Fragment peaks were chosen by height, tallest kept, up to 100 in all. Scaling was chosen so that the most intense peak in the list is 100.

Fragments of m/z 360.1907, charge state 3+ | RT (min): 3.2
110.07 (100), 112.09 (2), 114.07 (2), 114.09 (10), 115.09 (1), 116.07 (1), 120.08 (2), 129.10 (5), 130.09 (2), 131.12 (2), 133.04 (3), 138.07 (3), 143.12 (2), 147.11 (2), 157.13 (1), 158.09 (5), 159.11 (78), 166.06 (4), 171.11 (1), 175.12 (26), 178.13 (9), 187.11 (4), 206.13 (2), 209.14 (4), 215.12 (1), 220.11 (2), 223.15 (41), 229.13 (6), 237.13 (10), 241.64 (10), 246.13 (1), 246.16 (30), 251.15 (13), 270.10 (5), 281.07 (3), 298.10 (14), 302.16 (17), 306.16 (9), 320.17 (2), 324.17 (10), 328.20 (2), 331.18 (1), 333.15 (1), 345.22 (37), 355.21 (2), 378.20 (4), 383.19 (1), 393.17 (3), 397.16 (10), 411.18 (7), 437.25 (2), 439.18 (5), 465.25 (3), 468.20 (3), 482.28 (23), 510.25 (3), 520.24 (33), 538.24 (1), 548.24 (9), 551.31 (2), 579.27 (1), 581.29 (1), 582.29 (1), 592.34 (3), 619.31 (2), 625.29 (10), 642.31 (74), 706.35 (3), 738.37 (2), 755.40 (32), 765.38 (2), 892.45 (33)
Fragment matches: imm(H) (110.07), imm(R-17) (112.09), imm(C(cam)) (133.04), VA-28 internal (143.12), y1-17 (158.09), a2 (159.11), VA internal (171.11), y1 (175.12), b2 (187.11), VH-28 internal (209.14), HI-28 internal (223.15), y2-17 (229.13), VH internal (237.13), y4(2+) (241.64), y2 (246.16), HI internal (251.15), C(cam)H-28 internal (270.10), C(cam)H internal (298.10), b3-18 (306.16), b3 (324.17), y3-17 (328.20), y8(3+) (331.18), y3 (345.22), y6(2+) (378.20), C(cam)HV internal (397.16), HIC(cam) internal (411.18), b4 (437.25), y4-17 (465.25), y4 (482.28), VHIC(cam) internal (510.25), HIC(cam)H internal (548.24), b5-18 (579.27), y5-17 (625.29), y5 (642.31), y6-17 (738.37), y6 (755.40), y7 (892.45)
Best hit: SVHIC(cam)HVAR
Match probability: 99%
PTMs: carbamidomethylation on C5 | Formula: C45H75N17O12S | Monoisotopic mass: 1077.5502 Da | Explained intensity: 82% | Measured neutral mass: 1077.550 Da | Order not fixed by the main ion series: none

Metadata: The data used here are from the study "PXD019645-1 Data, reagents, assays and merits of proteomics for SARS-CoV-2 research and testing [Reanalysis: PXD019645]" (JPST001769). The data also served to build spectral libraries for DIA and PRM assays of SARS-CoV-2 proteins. enzyme=trypsin. The spectra were recorded on Orbitrap Fusion Lumos.